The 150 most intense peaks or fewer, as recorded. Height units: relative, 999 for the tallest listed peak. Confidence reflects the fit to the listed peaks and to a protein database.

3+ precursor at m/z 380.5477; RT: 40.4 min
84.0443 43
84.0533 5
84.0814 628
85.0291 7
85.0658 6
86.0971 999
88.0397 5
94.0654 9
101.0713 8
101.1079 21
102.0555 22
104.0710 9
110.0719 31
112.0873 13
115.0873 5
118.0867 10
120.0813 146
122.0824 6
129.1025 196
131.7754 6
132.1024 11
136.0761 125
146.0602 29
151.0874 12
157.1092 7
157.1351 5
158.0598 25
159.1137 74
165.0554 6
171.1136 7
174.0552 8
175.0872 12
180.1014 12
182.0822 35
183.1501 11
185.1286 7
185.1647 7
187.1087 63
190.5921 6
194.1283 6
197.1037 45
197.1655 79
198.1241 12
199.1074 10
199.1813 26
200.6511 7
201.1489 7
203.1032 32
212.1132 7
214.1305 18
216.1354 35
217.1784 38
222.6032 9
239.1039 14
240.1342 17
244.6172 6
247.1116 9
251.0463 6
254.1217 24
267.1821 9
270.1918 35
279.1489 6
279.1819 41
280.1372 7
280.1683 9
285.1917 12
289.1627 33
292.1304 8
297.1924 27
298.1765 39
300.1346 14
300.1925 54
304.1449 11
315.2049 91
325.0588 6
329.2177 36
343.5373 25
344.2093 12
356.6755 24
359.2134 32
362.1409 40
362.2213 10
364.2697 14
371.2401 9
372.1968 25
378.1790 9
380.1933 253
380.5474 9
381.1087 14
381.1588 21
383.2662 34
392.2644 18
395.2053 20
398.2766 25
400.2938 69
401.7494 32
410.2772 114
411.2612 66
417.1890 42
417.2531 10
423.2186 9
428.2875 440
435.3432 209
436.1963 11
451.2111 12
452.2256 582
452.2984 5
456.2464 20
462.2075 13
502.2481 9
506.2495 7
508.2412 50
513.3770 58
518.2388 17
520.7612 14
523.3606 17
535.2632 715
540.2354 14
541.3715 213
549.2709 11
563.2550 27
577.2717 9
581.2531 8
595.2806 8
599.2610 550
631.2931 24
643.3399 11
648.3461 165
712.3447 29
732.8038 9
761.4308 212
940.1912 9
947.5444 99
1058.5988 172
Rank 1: KSVLIM(ox)GRGY (99%)
Mods: oxidation on M6
Matched intensity: 69%
Bonds covered: 8 of 9
Protein's organism: Homo sapiens
Precursor neutral mass: 1138.621 Da
Order taken from the database: K1-S2
Interpreted peaks:
86.0971 → immonium L/I
535.2632 → y5-CH4SO
84.0814 → immonium K-NH3
452.2256 → y4
599.2610 → y5
428.2875 → b4
541.3715 → b5
761.4308 → y7-CH4SO
648.3461 → y6-CH4SO
136.0761 → immonium Y
410.2772 → b4-H2O
315.2049 → b3
159.1137 → int(SV-CO)
400.2938 → a4
411.2612 → b4-NH3
187.1087 → int(SV)
513.3770 → a5
300.1925 → int(SVL)
298.1765 → b3-NH3
182.0822 → y1
216.1354 → b2
359.2134 → precursor-CH4SO+++
712.3447 → y6
297.1924 → b3-H2O
356.6755 → y6++
101.1079 → a1
395.2053 → y3
214.1305 → int(GR)
523.3606 → b5-H2O
239.1039 → y2
300.1346 → y5++
112.0873 → immonium R-NH3
198.1241 → b2-H2O
199.1074 → b2-NH3
380.5474 → precursor+++
378.1790 → y3-NH3

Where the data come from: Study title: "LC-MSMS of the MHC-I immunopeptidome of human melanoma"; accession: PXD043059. Species of origin: Homo sapiens. The sample: extract: MHC class I immunoprecipitated peptides. Was there a digestion step? No, the peptides were measured without protease treatment. The spectra were recorded on orbitrap.